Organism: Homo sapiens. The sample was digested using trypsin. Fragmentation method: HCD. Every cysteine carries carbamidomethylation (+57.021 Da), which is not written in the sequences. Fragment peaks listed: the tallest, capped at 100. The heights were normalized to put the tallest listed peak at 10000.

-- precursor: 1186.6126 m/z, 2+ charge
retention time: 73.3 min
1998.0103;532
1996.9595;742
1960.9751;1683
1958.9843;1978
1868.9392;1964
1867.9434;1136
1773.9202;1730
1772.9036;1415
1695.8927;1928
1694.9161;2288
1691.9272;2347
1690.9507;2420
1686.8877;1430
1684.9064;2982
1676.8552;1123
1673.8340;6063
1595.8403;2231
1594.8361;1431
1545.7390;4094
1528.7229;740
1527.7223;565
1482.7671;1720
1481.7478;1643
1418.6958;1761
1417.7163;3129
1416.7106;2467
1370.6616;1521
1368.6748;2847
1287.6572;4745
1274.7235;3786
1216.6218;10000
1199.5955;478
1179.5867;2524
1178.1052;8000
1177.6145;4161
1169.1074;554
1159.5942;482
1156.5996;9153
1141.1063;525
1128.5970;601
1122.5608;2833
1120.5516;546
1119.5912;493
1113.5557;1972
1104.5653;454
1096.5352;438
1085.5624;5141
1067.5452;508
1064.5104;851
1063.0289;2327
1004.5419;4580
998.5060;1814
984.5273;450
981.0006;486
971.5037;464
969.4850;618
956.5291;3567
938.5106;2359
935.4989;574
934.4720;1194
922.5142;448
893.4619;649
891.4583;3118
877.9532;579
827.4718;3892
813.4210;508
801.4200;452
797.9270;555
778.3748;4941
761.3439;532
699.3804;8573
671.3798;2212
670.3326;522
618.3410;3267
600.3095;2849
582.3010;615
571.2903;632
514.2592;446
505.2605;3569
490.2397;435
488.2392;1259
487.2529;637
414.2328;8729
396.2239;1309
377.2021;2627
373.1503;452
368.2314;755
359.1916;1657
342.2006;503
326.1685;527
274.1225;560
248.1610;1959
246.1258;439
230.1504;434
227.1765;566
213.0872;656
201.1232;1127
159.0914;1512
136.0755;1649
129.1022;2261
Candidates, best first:
1. KGLDWVKEEAPDILCLQETK [0.99]
Elemental formula: C105H170N26O34S; Backbone bonds with an ion: 16 of 19; From protein: DNA repair nuclease/redox regulator APEX1 (APEX1, P27695); Species: Homo sapiens; Measured neutral mass: 2371.211 Da
Annotation: 129.1022 is y1-H2O, 159.0914 is immonium W, 213.0872 is int PD, 227.1765 is int IL, 230.1504 is y2-H2O, 246.1258 is int LC-CO, 248.1610 is y2, 274.1225 is int LC, 326.1685 is int PDI, 342.2006 is int DIL, 359.1916 is y3-H2O, 377.2021 is y3, 396.2239 is b4-H2O, 414.2328 is b4, 487.2529 is y4-H2O, 488.2392 is y4-NH3, 505.2605 is y4, 582.3010 is b5-H2O, 600.3095 is b5, 618.3410 is y5, 699.3804 is b6, 761.3439 is y6-NH3, 778.3748 is y6, 797.9270 is b14 2+, 827.4718 is b7, 877.9532 is b15 2+, 891.4583 is y7, 934.4720 is b16 2+, 938.5106 is b8-H2O, 956.5291 is b8, 998.5060 is b17 2+, 1004.5419 is y8, 1063.0289 is b18 2+, 1067.5452 is b9-H2O, 1085.5624 is b9, 1104.5653 is b19-H2O 2+, 1113.5557 is b19 2+, 1122.5608 is y19 2+, 1128.5970 is a10, 1156.5996 is b10, 1177.6145 is precursor-H2O 2+, 1178.1052 is precursor-NH3 2+, 1199.5955 is y10-NH3, 1216.6218 is y10, 1287.6572 is y11, 1368.6748 is b12, 1416.7106 is y12, 1417.7163 is y12 isotope, 1481.7478 is b13, 1527.7223 is y13-H2O, 1528.7229 is y13-NH3, 1545.7390 is y13, 1594.8361 is b14, 1595.8403 is b14 isotope, 1673.8340 is y14, 1772.9036 is y15, 1773.9202 is y15 isotope, 1867.9434 is b16, 1868.9392 is b16 isotope, 1958.9843 is y16